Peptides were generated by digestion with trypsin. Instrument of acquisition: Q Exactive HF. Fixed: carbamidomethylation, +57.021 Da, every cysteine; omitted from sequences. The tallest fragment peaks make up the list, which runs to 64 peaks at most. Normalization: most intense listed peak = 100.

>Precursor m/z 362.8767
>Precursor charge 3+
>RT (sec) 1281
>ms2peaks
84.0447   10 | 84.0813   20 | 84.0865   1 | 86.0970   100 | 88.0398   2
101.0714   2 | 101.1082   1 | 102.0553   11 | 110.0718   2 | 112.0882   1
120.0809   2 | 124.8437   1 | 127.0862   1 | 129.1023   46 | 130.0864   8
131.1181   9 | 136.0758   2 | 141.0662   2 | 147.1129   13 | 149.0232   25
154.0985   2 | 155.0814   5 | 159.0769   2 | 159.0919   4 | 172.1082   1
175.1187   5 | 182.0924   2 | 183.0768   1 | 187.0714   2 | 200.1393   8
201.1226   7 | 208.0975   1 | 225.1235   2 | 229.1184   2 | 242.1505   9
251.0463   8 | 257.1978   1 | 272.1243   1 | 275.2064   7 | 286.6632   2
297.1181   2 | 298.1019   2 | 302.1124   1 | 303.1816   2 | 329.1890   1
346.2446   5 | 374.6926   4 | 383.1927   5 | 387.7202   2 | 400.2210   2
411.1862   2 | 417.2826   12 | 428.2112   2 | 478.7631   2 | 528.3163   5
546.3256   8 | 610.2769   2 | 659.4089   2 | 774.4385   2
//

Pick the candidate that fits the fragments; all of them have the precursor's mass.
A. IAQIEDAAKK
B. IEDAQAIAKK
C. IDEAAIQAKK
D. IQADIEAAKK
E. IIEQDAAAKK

The peptide is IQADIEAAKK (D).

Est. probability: 99%
Peak annotations: 147.1129 y1, 275.2064 y2, 346.2446 y3, 417.2826 y4, 546.3256 y5, 659.4089 y6, 774.4385 y7, 387.7202 y7++, 242.1505 b2, 428.2112 b4, 129.1023 y1-H2O, 130.0864 y1-NH3, 257.1978 y2-H2O, 528.3163 y5-H2O, 225.1235 b2-NH3, 411.1862 b4-NH3, 400.2210 a4, 159.0769 internal AD-CO, 187.0714 internal AD, 200.1393 internal AK, 201.1226 internal DI-CO, 229.1184 internal DI, 272.1243 internal EAA, 84.0447 immonium E-H2O, 84.0813 immonium K-NH3, 86.0970 immonium L/I, 88.0398 immonium D, 101.0714 immonium Q, 101.1082 immonium K, 102.0553 immonium E